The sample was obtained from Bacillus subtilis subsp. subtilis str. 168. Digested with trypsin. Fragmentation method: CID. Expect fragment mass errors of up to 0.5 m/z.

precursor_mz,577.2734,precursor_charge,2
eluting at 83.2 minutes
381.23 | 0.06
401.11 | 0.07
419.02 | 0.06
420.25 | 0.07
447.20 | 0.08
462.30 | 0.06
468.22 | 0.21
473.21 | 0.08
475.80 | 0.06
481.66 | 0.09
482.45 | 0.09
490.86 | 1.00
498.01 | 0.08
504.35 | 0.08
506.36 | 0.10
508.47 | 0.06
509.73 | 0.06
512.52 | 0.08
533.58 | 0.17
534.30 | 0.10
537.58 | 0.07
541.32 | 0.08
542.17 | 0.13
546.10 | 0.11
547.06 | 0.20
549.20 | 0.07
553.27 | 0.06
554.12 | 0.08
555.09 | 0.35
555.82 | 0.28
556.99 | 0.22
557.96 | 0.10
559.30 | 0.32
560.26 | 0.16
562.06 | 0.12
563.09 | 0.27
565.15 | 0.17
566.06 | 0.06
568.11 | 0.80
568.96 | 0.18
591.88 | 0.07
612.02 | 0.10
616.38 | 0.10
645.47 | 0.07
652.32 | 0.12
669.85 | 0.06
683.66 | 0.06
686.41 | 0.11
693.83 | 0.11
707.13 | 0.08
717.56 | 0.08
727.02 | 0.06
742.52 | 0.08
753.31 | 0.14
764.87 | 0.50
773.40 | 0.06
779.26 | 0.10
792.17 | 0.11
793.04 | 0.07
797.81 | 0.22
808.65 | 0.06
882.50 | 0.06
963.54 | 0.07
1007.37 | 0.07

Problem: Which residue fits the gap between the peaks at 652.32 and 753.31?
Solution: A gap of 100.99 fits threonine (T), residue mass 101.05.

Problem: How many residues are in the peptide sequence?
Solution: Its length is 10 residues.

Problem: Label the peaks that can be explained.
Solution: 568.11 (precursor-H2O(2+)), 555.09 (b5-H2O), 468.22 (y4), 753.31 (y7), 652.32 (y6), 686.41 (b6), 1007.37 (b9), 401.11 (b3), 381.23 (y3), 773.40 (b7), 882.50 (y8)

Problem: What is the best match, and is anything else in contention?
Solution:
1. (+43.01)-DIETALSM(+15.99)SK, probability 85%

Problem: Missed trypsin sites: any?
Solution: There are none.

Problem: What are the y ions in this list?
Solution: y3, y4, y6, y7 and y8.

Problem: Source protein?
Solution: Zinc-dependent sulfurtransferase SufU (sufU, O32163), residues 84 to 93.

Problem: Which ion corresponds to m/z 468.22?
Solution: m/z 468.22 represents y4, namely the last 4 residues (SMSK), charge 1+.